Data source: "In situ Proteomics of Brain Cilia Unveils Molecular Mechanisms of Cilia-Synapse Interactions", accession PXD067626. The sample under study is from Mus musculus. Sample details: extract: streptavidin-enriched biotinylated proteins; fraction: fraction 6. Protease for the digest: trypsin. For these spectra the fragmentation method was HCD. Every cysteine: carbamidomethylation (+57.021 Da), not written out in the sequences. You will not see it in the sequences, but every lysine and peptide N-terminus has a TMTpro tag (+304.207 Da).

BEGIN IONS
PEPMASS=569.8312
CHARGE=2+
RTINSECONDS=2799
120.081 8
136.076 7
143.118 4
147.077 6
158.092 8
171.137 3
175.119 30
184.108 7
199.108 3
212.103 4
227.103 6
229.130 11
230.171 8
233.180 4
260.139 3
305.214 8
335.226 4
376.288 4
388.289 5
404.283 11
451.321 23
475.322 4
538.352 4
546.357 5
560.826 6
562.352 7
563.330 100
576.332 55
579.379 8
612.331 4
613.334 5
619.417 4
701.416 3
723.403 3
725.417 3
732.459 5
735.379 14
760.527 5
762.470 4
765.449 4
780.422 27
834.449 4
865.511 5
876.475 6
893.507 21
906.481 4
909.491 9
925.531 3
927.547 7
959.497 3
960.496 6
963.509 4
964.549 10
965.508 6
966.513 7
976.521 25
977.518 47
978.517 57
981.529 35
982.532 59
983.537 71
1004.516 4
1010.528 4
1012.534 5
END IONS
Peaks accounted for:
175.119 → y1
563.330 → y5
735.379 → y7
404.283 → b1
576.332 → b3
723.403 → b4
780.422 → b5
893.507 → b6
964.549 → b7
158.092 → y1-NH3
229.130 → y2-NH3
376.288 → a1
865.511 → a6
560.826 → precursor-H2O^2
120.081 → Imm-F
305.214 → whole tag
What it could be:
#1 VGDFGLAR	confident, 99%
Modifications: only the fixed ones | Elemental formula: C45[13C]7H84N12[15N]2O14 | Explained intensity: 38% | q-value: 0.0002